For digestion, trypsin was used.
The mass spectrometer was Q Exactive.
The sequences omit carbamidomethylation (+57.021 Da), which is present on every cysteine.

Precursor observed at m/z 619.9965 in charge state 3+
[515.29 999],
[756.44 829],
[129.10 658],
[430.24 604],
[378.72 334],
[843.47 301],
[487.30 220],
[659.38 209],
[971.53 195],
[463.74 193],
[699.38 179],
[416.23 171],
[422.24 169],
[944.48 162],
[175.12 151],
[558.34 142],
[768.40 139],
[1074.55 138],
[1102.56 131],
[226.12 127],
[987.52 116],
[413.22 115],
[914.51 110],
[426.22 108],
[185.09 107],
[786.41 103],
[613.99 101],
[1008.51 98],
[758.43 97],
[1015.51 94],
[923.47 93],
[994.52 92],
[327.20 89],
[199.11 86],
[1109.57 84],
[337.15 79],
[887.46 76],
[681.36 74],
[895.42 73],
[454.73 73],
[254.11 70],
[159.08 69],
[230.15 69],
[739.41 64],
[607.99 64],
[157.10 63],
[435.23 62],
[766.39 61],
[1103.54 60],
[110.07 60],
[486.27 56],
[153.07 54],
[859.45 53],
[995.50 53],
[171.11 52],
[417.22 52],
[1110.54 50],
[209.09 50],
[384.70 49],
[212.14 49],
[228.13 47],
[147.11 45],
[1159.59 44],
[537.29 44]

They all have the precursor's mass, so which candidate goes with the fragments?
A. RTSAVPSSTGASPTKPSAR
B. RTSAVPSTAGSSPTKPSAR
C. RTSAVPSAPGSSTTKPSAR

The answer is A.

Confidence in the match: 0.99
Peak assignments: int PS-28 (157.10); int SA (159.08); int AV (171.11); y1 (175.12); int PS (185.09); int PT (199.11); int TK-18 (212.14); int TK (230.15); int PTK (327.20); y7^2 (378.72); b8-18^2 (384.70); y4-17 (413.22); b4 (416.23); y8^2 (422.24); y4 (430.24); b9-18^2 (435.23); b10-18^2 (463.74); y10^2 (486.27); a5 (487.30); b5 (515.29); y5 (558.34); precursor-18^3 (613.99); y6 (659.38); b7-18 (681.36); b7 (699.38); y7-17 (739.41); y7 (756.44); b8-18 (768.40); b8 (786.41); y8 (843.47); b9 (887.46); y9 (914.51); b10 (944.48); y10 (971.53); a11 (987.52); b11 (1015.51); a12 (1074.55); b12 (1102.56)